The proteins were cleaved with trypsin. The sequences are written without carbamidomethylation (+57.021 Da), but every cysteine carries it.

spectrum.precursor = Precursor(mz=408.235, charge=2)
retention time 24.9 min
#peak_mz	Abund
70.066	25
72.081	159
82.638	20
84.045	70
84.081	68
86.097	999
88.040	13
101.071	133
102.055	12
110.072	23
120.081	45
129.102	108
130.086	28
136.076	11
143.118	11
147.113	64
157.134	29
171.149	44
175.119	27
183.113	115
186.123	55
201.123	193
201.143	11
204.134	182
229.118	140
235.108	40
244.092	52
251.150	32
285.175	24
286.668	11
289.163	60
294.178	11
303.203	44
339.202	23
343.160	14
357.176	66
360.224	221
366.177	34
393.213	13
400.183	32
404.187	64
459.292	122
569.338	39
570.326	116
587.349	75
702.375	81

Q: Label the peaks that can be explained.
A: y1 (147.113); y2 (204.134); y3 (303.203); y4 (360.224); y5 (459.292); y6 (587.349); y6++ (294.178); y7 (702.375); b2 (229.118); b3 (357.176); y1-H2O (129.102); y1-NH3 (130.086); y2-H2O (186.123); y6-NH3 (570.326); a2 (201.123); internal-DQ (244.092); internal-DQV (343.160); internal-DQVG (400.183); V immonium (72.081); Q-NH3 immonium (84.045); K-NH3 immonium (84.081); L/I immonium (86.097); D immonium (88.040); Q immonium (101.071)

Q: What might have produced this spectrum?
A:
1. LDQVGVGK 99%